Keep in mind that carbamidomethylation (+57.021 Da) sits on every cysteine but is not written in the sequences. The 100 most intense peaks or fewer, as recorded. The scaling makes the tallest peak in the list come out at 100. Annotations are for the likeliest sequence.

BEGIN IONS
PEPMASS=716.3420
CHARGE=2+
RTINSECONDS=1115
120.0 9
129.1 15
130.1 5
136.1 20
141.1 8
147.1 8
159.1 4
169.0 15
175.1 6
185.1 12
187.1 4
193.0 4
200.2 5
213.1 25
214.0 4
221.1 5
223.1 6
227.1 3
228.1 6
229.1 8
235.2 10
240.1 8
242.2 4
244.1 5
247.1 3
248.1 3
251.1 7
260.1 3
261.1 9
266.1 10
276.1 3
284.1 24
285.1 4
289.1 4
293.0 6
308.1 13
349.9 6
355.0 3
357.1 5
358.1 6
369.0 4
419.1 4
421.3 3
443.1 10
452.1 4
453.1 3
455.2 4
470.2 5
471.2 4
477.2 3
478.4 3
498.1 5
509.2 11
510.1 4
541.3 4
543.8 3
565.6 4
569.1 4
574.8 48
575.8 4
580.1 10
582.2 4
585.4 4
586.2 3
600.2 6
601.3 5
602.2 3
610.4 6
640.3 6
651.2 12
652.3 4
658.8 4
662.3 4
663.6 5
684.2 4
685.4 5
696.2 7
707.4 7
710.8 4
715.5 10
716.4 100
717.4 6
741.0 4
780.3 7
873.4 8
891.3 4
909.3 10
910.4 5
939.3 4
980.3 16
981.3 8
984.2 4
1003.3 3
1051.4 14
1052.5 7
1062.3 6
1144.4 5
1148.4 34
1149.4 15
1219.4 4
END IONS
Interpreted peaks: 147.1 y1, 509.2 y5, 580.1 y6, 651.2 y7, 780.3 y8, 909.3 y9, 455.2 y9++, 980.3 y10, 1051.4 y11, 1148.4 y12, 574.8 y12++, 1219.4 y13, 610.4 y13++, 658.8 y14++, 213.1 b2, 284.1 b3, 129.1 y1-H2O, 891.3 y9-H2O, 266.1 b3-H2O, 707.4 precursor-H2O++, 120.0 immonium F, 510.1 y5 iso1, 910.4 y9 iso1, 981.3 y10 iso1, 1052.5 y11 iso1, 1149.4 y12 iso1
Proposed sequence: DPAPAAEEAAGGFTK [99%]
Modifications: none; Elemental formula: C62H94N16O23; Monoisotopic mass: 1430.6678 Da; Mass error: +1.2 ppm; Explained intensity: 39%; Bonds covered: 11 of 14; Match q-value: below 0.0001; Protein's organism: Drosophila melanogaster; Precursor neutral mass: 1430.669 Da; Residues whose order the peaks leave open: G11-T14

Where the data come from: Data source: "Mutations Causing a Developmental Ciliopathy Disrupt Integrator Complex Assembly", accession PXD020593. The study covers Drosophila melanogaster and Homo sapiens. Digested with trypsin. The instrument in this experiment was Orbitrap Fusion. Fragment tolerance: 0.5 m/z.